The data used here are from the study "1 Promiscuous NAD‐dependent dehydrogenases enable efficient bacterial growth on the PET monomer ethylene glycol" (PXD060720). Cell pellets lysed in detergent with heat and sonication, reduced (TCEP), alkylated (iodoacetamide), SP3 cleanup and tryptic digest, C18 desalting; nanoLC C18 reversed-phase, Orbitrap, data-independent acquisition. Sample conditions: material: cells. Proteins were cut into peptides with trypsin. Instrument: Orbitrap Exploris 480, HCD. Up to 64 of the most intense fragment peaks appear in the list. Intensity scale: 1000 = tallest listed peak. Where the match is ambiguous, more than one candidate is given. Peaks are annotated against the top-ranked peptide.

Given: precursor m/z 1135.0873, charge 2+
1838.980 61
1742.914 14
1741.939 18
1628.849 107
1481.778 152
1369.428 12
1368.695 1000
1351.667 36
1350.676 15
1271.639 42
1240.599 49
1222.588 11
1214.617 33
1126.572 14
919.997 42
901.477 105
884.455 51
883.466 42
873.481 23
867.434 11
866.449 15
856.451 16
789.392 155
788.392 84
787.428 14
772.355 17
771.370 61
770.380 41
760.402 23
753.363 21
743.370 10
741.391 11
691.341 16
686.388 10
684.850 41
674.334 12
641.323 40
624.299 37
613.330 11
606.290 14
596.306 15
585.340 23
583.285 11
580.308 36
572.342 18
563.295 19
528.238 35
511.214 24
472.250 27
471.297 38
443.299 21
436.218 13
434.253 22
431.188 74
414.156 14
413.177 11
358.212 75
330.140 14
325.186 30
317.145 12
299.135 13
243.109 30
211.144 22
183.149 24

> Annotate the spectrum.
434.253 y3 +MRK | 563.295 y4 +E | 789.392 y6 +PE | 1214.617 y10 | 1271.639 y11 +G | 1368.695 y12 +P | 684.850 y12^2 | 1481.778 y13 +I | 741.391 y13^2 | 1628.849 y14 +F | 1741.939 y15 +I | 1838.980 y16 +P | 919.997 y16^2 | 317.145 b3 +TSQ | 431.188 b4 +N | 528.238 b5 +P | 641.323 b6 +I | 788.392 b7 +F | 901.477 b8 +I | 674.334 y5-H2O | 1351.667 y12-NH3 | 299.135 b3-H2O | 413.177 b4-H2O | 511.214 b5-NH3 | 624.299 b6-NH3 | 770.380 b7-H2O | 771.370 b7-NH3 | 883.466 b8-H2O | 884.455 b8-NH3 | 1350.676 b13-NH3 | 613.330 a6 | 760.402 a7 | 873.481 a8 | 1126.572 precursor-NH3^2 | 183.149 int PI-CO | 211.144 int PI | 243.109 int QN | 325.186 int NPI | 330.140 int SQN | 358.212 int PIF | 471.297 int PIFI | 580.308 int PGPTNI

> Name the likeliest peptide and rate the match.
- TSQNPIFIPGPTNIPEEMRK 99%

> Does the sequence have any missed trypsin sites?
The number of missed sites is 1: after R19.